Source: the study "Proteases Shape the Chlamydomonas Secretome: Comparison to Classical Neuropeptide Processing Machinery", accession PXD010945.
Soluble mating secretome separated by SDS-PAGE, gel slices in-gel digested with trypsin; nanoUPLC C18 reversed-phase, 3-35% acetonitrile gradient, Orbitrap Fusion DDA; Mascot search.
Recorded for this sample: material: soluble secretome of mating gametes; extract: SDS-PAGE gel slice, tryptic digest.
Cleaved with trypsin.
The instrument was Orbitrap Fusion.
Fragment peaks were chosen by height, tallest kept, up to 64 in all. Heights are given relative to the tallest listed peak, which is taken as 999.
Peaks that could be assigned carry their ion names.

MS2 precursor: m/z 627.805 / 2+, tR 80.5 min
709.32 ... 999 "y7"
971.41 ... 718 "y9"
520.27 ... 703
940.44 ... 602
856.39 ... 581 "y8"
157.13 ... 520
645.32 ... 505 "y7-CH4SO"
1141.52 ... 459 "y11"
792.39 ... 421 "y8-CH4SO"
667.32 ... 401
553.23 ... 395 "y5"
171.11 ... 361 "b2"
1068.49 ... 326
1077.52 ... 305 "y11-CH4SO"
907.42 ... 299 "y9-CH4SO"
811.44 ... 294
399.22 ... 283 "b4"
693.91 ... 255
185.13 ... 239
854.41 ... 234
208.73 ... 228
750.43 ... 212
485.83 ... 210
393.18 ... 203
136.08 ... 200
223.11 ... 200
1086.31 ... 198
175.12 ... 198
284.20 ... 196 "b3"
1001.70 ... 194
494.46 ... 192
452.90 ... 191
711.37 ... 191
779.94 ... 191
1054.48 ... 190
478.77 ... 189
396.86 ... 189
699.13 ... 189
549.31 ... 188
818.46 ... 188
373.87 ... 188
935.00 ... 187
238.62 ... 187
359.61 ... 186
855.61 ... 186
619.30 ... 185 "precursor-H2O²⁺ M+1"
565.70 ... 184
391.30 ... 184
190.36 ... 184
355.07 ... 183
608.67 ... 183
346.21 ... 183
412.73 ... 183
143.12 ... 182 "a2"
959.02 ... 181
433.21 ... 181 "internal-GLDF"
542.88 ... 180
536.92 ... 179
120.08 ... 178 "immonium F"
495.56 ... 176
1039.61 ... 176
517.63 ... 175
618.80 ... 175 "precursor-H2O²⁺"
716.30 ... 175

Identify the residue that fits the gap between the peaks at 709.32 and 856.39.
Taking the difference yields 147.07, in agreement with phenylalanine (F), residue mass 147.07.

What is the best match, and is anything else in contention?
IGLDFGVSM[Oxidation]GDK
Match probability: 99%
Other possibilities: nothing close

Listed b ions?
b2, b3 and b4.

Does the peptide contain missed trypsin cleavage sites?
The peptide contains none.